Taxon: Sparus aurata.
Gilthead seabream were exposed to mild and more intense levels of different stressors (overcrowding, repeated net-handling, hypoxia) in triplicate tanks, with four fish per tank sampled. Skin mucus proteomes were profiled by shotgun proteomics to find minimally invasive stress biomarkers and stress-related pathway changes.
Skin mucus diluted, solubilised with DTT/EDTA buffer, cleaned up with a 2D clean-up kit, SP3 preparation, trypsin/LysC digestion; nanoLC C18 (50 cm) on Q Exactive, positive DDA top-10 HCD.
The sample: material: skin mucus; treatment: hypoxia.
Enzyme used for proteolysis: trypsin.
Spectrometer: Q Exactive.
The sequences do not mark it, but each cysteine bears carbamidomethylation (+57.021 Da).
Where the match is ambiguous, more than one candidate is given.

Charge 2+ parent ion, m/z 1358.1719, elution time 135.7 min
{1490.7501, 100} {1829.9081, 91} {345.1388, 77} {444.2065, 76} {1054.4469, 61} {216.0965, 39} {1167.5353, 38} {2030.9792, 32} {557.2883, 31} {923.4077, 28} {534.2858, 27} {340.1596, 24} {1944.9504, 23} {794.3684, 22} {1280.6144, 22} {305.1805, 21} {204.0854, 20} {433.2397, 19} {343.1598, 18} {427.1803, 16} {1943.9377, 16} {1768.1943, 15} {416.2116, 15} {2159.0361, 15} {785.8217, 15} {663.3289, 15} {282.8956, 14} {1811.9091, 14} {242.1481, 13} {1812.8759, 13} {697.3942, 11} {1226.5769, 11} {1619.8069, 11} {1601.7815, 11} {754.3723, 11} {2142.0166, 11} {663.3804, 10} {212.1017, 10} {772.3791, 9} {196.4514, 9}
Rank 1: TNEVIQSNPNQPLLIMEMETGASAK
Reliability: 99%
Alternative assignments: -
Mods: none
Monoisotopic mass: 2714.3255 Da
Backbone bonds with an ion: 17 of 24
Taxon: Sparus aurata
Peak identities: 212.10: int(NP) | 216.10: b2 | 242.15: int(IQ) | 305.18: y3 | 340.16: int(PNQ) | 343.16: int(NEV) | 345.14: b3 | 416.21: y5-NH3 | 427.18: b4-NH3 | 433.24: y5 | 444.21: b4 | 534.29: y6 | 557.29: b5 | 663.33: y7 | 663.38: int(PNQPLL) | 697.39: int(PLLIME) | 754.37: b7-H2O | 772.38: b7 | 794.37: y8 | 923.41: y9 | 1054.45: y10 | 1167.54: y11 | 1280.61: y12 | 1490.75: y14 | 1601.78: y15-NH3 | 1811.91: y17-H2O | 1812.88: y17-NH3 | 1829.91: y17 | 1943.94: y18 | 1944.95: y18 13C | 2030.98: y19 | 2142.02: y20-NH3 | 2159.04: y20